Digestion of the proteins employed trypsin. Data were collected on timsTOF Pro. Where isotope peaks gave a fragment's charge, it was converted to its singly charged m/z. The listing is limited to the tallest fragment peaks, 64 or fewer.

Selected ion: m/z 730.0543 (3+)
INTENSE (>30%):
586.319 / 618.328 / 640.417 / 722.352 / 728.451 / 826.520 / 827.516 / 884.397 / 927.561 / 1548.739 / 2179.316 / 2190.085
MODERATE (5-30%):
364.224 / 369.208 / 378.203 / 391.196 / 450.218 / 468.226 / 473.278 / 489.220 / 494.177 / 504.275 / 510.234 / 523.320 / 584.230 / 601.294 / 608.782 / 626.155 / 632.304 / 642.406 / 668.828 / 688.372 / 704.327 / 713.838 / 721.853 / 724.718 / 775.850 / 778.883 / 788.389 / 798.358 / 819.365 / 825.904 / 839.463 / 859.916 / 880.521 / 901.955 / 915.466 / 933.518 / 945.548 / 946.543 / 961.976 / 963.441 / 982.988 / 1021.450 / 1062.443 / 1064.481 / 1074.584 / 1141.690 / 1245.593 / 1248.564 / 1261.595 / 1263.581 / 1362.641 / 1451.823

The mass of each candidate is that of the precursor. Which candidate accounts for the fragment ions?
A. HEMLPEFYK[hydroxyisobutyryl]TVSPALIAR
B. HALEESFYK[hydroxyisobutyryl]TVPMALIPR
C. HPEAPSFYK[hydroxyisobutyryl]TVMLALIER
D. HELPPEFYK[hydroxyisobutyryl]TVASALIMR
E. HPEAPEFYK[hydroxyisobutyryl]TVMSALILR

A
The number of matched b and y ions is 12 for A, 1 for B, 0 for C, 0 for D and 0 for E.

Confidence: 90%
Interpreted peaks: y_7++ 364.224, y_6 640.417, b_11-H2O++ 722.352, y_8 826.520, y_14++ 839.463, b_7 884.397, b_15++ 915.466, y_9 927.561, y_10 1141.690, b_9 1261.595, b_10 1362.641, y_12 1451.823, b_12 1548.739